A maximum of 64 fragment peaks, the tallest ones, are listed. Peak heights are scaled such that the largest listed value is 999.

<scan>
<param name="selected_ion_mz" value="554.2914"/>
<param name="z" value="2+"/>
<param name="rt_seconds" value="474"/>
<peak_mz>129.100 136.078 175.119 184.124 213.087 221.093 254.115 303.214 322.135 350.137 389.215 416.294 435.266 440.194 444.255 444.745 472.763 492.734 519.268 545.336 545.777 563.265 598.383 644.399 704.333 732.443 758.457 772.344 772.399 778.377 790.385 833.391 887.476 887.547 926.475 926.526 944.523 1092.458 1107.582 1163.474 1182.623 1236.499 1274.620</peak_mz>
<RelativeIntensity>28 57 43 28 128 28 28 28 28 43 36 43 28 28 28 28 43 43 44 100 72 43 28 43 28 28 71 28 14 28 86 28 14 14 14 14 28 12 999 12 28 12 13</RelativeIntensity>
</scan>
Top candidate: YGENVEIKR
P(correct): 99%
Chemical formula: C48H78N14O16
Theoretical neutral mass: 1106.5720 Da
Mass error: -3.4 ppm
Cleavages seen: 8 of 8
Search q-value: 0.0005
Precursor neutral mass: 1106.568 Da
Residues whose order the peaks leave open: none
Peak assignments:
136.078  Y immonium
175.119  y1
221.093  b2
303.214  y2
322.135  a3
350.137  b3
416.294  y3
444.255  y7++
472.763  y8++
545.336  y4
545.777  parent-NH3++
644.399  y5
758.457  y6
944.523  y8
1107.582  parent

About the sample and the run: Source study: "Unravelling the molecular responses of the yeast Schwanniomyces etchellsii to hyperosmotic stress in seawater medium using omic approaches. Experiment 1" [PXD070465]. Recorded for this sample: organism: Schwanniomyces etchellsii; strain: CECT 11406; material: yeast cells. Enzymatic digestion was performed using trypsin. Mass spectrometer used: TripleTOF 6600+.